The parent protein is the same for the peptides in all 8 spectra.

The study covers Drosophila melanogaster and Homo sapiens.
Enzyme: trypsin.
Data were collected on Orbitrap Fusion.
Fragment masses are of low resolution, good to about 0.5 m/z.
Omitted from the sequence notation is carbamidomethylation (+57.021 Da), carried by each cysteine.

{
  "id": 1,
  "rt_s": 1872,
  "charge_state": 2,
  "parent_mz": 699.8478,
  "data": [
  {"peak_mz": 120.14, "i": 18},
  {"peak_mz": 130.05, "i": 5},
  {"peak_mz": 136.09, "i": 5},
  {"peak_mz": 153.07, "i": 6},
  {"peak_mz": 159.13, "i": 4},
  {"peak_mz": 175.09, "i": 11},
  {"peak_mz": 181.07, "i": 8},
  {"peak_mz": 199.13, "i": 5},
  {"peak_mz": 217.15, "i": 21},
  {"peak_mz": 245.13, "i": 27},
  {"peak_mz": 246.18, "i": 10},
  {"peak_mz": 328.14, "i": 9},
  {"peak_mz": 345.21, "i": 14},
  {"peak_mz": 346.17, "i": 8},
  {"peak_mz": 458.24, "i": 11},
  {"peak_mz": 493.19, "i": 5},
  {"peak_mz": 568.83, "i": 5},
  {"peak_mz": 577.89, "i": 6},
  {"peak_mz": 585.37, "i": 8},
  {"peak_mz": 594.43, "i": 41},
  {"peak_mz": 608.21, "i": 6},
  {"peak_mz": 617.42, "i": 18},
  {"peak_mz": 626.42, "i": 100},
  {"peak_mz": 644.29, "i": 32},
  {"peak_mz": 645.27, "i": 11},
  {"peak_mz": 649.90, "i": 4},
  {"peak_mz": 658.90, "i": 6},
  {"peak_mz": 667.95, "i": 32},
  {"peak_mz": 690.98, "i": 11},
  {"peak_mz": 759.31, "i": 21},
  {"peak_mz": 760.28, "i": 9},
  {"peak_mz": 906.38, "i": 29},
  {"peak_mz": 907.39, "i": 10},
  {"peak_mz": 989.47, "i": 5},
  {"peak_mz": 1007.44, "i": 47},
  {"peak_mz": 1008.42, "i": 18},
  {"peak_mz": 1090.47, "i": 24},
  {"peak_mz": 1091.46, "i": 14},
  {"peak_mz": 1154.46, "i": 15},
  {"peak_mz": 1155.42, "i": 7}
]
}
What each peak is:
159.13: imm. W
175.09: y1
217.15: a2
245.13: b2
328.14: y3-NH3
345.21: y3
458.24: y4
493.19: b4
568.83: y9-H2O++
577.89: y9++
617.42: y10-H2O++
626.42: y10++
644.29: y5
645.27: y5 iso1
690.98: precursor-H2O++
759.31: y6
760.28: y6 iso1
906.38: y7
907.39: y7 iso1
989.47: y8-H2O
1007.44: y8
1008.42: y8 iso1
1154.46: y9
1155.42: y9 iso1
Peptide call: FPM[Oxidation]TFDWIVAR
ID confidence: 0.99

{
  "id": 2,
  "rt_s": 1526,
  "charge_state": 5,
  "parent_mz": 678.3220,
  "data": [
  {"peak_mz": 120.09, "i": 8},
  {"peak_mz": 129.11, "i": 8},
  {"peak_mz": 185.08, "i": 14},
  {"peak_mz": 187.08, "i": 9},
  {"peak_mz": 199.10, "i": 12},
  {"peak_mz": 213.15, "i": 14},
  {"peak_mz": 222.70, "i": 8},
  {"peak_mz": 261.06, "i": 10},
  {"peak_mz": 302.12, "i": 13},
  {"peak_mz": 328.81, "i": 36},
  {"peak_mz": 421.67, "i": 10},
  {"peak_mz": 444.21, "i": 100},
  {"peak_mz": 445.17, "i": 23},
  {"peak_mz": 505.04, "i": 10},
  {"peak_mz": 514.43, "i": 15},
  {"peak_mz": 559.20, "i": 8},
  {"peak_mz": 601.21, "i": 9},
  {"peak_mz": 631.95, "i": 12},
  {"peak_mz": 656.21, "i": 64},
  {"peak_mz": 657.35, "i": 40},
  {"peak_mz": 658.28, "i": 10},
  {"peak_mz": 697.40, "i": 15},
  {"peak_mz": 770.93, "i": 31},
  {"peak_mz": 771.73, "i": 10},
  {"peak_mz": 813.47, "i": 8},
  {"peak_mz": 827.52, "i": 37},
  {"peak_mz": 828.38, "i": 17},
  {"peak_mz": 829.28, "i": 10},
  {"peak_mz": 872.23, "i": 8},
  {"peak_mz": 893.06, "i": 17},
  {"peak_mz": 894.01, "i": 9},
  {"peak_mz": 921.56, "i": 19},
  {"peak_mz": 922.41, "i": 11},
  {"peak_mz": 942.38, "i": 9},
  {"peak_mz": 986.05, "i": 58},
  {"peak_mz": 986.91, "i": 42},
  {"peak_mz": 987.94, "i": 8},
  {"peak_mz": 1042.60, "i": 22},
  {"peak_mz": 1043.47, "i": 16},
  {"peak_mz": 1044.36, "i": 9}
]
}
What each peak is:
120.09: imm. F
222.70: y4++
328.81: y6++
444.21: y4
445.17: y4 iso1
559.20: y5
631.95: b11++
656.21: y6
697.40: b7
770.93: b13++
827.52: b14++
872.23: y8
893.06: b15++
921.56: b16++
986.05: b17++
1042.60: b18++
Peptide call: KLSTLGPHYHQMFIMGELMEGDSEPDPTAR
ID confidence: 0.99

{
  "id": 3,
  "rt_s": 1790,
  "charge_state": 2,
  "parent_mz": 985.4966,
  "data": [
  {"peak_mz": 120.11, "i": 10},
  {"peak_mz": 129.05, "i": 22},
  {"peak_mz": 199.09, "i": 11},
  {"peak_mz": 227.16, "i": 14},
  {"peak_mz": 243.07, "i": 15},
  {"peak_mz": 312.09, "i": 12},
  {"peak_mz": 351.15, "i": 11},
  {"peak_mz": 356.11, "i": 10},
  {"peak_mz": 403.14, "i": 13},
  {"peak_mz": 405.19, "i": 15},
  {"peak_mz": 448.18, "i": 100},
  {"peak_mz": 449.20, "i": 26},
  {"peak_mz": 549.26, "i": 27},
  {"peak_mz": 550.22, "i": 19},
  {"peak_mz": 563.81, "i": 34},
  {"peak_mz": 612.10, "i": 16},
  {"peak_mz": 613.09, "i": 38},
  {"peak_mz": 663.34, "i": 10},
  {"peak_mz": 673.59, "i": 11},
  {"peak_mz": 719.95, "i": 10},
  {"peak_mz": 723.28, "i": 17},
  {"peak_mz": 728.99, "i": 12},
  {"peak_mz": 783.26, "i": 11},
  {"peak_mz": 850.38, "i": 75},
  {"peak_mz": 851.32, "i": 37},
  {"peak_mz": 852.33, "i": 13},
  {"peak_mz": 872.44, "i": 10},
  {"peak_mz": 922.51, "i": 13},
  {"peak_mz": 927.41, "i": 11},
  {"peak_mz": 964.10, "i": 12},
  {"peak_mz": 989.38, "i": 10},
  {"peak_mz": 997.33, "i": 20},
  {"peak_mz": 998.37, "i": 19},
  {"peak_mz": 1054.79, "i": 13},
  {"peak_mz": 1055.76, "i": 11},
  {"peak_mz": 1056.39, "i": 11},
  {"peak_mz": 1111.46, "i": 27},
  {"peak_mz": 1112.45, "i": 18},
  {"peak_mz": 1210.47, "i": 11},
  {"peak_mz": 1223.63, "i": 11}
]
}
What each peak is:
120.11: imm. F
129.05: y1-H2O
199.09: a2
227.16: b2
351.15: y3
448.18: y4
449.20: y4 iso1
549.26: y5
613.09: b7
850.38: y8
851.32: y8 iso1
872.44: y17++
997.33: y9
1111.46: y10
1112.45: y10 iso1
1210.47: y11
Peptide call: LLGGQSGM[Oxidation]VNFPGFTPGFK
ID confidence: 0.99

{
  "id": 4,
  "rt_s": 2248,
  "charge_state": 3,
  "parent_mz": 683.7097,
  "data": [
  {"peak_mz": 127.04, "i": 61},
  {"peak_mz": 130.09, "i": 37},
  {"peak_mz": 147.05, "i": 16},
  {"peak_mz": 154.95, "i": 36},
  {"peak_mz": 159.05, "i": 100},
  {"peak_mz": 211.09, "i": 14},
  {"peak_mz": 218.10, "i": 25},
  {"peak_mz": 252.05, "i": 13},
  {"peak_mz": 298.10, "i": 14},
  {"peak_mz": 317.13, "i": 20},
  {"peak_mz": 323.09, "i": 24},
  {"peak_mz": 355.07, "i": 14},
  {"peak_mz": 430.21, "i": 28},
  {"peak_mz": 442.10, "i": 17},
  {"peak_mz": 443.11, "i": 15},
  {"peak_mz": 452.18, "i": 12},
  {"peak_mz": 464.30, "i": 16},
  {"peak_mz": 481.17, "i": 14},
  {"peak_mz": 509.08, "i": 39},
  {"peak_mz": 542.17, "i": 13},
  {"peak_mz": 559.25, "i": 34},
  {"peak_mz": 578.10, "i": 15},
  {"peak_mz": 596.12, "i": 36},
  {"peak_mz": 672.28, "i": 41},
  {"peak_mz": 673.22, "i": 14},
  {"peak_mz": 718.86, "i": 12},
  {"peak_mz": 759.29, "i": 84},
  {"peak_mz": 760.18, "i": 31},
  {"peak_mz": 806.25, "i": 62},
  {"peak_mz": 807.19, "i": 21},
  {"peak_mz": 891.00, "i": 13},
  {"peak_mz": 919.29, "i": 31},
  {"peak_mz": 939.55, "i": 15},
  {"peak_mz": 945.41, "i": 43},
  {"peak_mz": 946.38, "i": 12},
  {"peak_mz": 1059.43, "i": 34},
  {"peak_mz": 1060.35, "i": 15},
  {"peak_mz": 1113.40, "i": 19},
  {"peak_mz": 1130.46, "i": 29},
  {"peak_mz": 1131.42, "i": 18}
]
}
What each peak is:
127.04: a2
147.05: y1
154.95: b2
159.05: imm. W
218.10: y2
252.05: b3
317.13: y3
323.09: b4
430.21: y4
481.17: a5
509.08: b5
542.17: y5-NH3
559.25: y5
578.10: b6-H2O
596.12: b6
672.28: y6
673.22: y6 iso1
718.86: y13-NH3++ or y13-H2O++
759.29: y7
760.18: y7 iso1
806.25: b8
807.19: b8 iso1
919.29: b9
945.41: y8
946.38: y8 iso1
1059.43: y9
1060.35: y9 iso1
1130.46: y10
1131.42: y10 iso1
Peptide call: GPPAWSPLIANWSLELVAK
ID confidence: 0.99

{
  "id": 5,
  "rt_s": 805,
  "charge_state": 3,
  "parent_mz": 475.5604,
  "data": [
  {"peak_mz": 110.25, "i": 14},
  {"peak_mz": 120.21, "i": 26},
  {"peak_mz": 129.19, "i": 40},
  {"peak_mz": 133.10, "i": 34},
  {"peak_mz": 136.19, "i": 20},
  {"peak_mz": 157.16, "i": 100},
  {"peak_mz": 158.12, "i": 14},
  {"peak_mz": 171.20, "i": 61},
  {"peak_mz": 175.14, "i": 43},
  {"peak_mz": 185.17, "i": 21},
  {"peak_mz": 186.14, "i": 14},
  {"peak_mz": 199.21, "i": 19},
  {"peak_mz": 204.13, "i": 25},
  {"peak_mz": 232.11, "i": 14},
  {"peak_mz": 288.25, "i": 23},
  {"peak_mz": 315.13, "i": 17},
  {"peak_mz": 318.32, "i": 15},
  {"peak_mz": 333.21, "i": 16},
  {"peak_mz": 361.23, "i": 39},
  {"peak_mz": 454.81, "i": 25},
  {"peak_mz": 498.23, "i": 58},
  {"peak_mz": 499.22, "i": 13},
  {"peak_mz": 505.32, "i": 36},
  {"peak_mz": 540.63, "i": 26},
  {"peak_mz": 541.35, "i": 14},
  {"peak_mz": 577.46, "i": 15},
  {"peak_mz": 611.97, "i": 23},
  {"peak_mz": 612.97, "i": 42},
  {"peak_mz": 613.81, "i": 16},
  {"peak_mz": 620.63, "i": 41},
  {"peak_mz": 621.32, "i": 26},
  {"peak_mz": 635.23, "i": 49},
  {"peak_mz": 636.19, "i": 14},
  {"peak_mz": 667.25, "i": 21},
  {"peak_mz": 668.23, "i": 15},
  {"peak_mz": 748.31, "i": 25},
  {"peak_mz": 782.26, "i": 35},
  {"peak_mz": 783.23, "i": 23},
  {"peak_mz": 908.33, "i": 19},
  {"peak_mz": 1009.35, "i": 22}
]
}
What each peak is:
110.25: imm. H
157.16: a2
175.14: y1
185.17: b2
318.32: y4++
361.23: y2
454.81: y6++
498.23: y3
499.22: y3 iso1
505.32: y7++
540.63: y8++
611.97: y9-H2O++
620.63: y9++
635.23: y4
636.19: y4 iso1
748.31: y5
908.33: y6
1009.35: y7
Peptide call: ALCATCLHHWR
ID confidence: 0.99

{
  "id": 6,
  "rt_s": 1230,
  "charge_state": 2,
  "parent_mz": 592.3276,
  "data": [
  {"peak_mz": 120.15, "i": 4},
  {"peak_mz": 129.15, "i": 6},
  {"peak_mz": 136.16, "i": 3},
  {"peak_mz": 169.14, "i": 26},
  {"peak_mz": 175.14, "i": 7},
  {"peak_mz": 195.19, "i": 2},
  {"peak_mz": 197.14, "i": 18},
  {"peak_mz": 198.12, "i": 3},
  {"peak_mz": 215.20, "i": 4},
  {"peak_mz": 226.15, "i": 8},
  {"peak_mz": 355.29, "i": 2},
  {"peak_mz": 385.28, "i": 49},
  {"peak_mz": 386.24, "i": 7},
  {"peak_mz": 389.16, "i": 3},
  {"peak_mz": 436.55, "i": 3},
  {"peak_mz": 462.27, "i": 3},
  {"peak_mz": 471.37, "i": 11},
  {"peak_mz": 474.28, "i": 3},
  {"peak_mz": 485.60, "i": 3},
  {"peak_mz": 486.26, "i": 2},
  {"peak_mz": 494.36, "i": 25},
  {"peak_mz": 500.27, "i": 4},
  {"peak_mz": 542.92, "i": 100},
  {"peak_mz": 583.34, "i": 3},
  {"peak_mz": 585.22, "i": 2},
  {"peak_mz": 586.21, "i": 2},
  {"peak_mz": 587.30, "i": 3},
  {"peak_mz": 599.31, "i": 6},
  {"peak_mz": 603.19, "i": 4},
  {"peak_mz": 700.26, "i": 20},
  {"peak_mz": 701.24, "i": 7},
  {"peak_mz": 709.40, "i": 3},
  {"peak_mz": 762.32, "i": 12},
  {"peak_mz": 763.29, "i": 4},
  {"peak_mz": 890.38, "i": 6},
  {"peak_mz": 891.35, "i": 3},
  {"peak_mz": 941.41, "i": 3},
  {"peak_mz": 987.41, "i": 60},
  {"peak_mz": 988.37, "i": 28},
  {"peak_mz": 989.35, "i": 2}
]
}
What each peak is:
136.16: imm. Y
169.14: a2
175.14: y1
197.14: b2
385.28: y3
386.24: y3 iso1
494.36: y8++
500.27: y4
542.92: y9++
583.34: precursor-H2O++
585.22: b5
599.31: y5
762.32: y6
763.29: y6 iso1
890.38: y7
891.35: y7 iso1
987.41: y8
988.37: y8 iso1
Peptide call: VPPQYVDPLR
ID confidence: 0.99

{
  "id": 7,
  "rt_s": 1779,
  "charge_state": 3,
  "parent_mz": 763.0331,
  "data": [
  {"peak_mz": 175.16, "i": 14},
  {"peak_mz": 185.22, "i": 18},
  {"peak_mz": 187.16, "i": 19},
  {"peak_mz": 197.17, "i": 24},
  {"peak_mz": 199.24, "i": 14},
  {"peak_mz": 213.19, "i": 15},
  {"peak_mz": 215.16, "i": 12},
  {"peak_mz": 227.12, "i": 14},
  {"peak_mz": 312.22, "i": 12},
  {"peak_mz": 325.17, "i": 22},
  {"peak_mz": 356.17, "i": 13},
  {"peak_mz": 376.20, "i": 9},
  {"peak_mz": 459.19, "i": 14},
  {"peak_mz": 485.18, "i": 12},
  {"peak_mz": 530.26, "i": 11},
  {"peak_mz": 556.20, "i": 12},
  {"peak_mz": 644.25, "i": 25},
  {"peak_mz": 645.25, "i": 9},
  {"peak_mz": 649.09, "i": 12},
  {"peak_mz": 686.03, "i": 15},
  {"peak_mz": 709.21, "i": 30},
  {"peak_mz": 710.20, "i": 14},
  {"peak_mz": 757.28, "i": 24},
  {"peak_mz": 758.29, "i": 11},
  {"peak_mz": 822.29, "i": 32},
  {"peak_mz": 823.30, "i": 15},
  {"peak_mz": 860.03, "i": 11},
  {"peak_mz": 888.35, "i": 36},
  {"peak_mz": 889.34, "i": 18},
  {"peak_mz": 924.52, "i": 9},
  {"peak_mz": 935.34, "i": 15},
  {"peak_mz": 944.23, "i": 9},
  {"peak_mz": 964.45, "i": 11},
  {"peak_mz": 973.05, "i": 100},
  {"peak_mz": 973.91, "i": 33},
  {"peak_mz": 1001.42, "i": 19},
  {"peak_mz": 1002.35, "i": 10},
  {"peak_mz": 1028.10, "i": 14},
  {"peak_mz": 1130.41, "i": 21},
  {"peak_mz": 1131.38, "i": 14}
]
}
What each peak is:
175.16: y1
215.16: b2
312.22: y2
325.17: b3-H2O
459.19: y3
530.26: y4
644.25: y5
645.25: y5 iso1
649.09: y16+++
757.28: y6
758.29: y6 iso1
822.29: b14++
860.03: y14++
888.35: y7
889.34: y7 iso1
924.52: y15++
973.05: y16++
1001.42: y8
1002.35: y8 iso1
1028.10: y17-H2O++
1130.41: y9
1131.38: y9 iso1
Peptide call: LTQPEEEACVEIMLNAFHR
ID confidence: 0.99

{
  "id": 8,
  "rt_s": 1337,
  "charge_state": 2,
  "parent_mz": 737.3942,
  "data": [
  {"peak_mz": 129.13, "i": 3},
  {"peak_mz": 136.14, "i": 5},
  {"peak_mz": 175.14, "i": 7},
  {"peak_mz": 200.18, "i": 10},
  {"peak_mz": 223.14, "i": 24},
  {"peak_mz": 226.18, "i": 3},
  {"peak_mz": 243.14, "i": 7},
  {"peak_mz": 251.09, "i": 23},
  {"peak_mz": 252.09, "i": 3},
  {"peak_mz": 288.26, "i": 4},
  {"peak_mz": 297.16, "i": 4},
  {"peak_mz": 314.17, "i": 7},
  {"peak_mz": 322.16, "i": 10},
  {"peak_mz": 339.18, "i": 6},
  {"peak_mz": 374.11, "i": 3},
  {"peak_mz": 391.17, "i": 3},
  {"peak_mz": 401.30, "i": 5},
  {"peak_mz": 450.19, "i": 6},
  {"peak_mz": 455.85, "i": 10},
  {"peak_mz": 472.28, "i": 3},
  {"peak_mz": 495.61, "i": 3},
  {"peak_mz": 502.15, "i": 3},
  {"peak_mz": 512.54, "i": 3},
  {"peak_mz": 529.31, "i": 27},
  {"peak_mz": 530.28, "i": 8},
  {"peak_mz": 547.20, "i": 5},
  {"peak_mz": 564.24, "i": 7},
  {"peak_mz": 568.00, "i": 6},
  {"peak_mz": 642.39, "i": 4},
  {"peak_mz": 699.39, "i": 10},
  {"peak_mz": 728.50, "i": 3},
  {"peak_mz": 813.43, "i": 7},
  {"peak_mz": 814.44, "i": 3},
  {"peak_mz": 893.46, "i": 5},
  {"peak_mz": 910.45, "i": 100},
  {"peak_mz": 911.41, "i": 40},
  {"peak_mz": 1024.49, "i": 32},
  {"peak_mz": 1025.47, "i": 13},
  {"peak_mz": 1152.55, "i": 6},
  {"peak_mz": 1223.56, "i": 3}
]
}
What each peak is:
136.14: imm. Y
175.14: y1
223.14: a2
251.09: b2
288.26: y2
322.16: b3
401.30: y3
450.19: b4
455.85: y9++
472.28: y4
529.31: y5
530.28: y5 iso1
547.20: b5-NH3
564.24: b5
642.39: y6
699.39: y7
728.50: precursor-H2O++
813.43: y8
893.46: y9-NH3
910.45: y9
911.41: y9 iso1
1024.49: y10
1025.47: y10 iso1
1152.55: y11
1223.56: y12
Peptide call: SYAQNPNGIGALIR
ID confidence: 0.99

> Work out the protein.
Integrator complex subunit 5 (omd, Q9VFS6, Drosophila melanogaster).

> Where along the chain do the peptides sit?
GPPAWSPLIANWSLELVAK (114-132), LTQPEEEACVEIMLNAFHR (171-189), FPMTFDWIVAR (190-200), SYAQNPNGIGALIR (428-441), LLGGQSGMVNFPGFTPGFK (442-460), ALCATCLHHWR (840-850), VPPQYVDPLR (943-952), KLSTLGPHYHQMFIMGELMEGDSEPDPTAR (958-987).

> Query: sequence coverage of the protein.
The protein has 994 residues and they cover 133 of them (13%).